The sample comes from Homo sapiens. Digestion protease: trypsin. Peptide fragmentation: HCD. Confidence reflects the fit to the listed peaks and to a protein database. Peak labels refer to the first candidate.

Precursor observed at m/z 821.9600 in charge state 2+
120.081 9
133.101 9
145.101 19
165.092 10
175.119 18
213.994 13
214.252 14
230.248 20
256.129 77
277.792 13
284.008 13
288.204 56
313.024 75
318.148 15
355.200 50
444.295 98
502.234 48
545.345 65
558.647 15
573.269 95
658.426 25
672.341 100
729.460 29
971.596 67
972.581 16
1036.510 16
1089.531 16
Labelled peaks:
175.119,y1 +R
288.204,y2 +L
444.295,y4 +GV
545.345,y5 +T
658.426,y6 +L
729.460,y7 +A
971.596,y9 +LE
502.234,b4
573.269,b5 +A
672.341,b6 +V
Sequence: [Carbamyl]-Q[Deamidated]VVMAVLEALTGVLR (99%)
Modified residues: carbamylation on the N-terminus and deamidation on Q1 | Theoretical neutral mass: 1641.9124 Da | Matched intensity: 60% | Precursor neutral mass: 1641.905 Da